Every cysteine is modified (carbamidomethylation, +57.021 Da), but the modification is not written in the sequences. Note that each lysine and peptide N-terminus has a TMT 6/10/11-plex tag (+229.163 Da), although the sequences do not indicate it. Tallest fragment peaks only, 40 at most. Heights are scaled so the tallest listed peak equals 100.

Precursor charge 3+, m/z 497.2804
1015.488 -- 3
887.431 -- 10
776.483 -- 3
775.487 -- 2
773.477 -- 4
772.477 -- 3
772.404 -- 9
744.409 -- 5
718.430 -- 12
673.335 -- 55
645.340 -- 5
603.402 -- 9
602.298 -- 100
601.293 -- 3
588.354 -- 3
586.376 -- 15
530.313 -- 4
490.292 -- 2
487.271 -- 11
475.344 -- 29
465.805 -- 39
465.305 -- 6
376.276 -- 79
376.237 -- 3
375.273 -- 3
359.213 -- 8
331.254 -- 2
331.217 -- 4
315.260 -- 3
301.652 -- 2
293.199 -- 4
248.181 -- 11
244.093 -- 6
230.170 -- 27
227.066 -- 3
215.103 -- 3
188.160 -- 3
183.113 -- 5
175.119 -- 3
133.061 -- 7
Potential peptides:
- EQDAVDQVK (0.99)
Mass error: +0.3 ppm; Explained intensity: 77%; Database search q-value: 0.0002; Source protein: Tripartite motif-containing protein 29 (TRIM29, Q14134); Observed mass: 1488.819 Da; Residues the ladder does not order: none
Peak assignments:
376.276	y1
475.344	y2
603.402	y3
718.430	y4
359.213	b1
487.271	b2
602.298	b3
673.335	b4
772.404	b5
887.431	b6
1015.488	b7
586.376	y3-NH3
331.217	a1
645.340	a4
744.409	a5
215.103	internal VD
244.093	internal QD
230.170	tag ion

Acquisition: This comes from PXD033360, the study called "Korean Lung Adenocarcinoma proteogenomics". Sample species: Homo sapiens. The sample: material: lung tissue; clinical group: never-smoker lung adenocarcinoma without EGFR or ALK alteration; extract: tryptic peptides, high-pH reversed-phase fraction, global proteome; fraction: 10. Protein cleavage by trypsin. Fragmentation was carried out by HCD, with Q Exactive as the instrument.